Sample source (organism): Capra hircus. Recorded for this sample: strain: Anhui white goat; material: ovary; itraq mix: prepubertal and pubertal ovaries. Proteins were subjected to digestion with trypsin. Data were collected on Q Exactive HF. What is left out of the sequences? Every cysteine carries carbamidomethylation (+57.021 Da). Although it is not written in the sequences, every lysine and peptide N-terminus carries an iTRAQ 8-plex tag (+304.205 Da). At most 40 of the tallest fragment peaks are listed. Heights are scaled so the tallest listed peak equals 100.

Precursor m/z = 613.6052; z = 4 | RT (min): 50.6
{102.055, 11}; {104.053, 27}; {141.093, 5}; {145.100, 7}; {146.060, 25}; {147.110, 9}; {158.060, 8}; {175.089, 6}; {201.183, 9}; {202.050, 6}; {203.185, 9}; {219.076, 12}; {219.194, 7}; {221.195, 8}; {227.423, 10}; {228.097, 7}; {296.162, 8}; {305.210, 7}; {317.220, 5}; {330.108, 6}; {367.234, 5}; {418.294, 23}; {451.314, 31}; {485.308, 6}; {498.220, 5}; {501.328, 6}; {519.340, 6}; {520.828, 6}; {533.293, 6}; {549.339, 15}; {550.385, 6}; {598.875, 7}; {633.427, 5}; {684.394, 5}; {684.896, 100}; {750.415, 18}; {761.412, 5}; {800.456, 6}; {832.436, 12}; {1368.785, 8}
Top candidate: LNRLPAAGVGDMVMATVK
Conf.: high, 99%
Modified residues: only the fixed ones; Formula: C93[13C]14H187N29[15N]2O29S2; Calculated monoisotopic mass: 2450.3963 Da; Error: -1.9 ppm; Explained intensity: 55%; Cleavages seen: 9 of 17
Peak annotations: {"M immonium": 104.053, "whole tag": 305.210, "b1": 418.294, "y1": 451.314, "b6 2+": 485.308, "b7 2+": 520.828, "b8 2+": 549.339, "y2": 550.385, "b9 2+": 598.875, "y3-H2O": 633.427, "b11 2+": 684.896, "b12 2+": 750.415, "b11": 1368.785}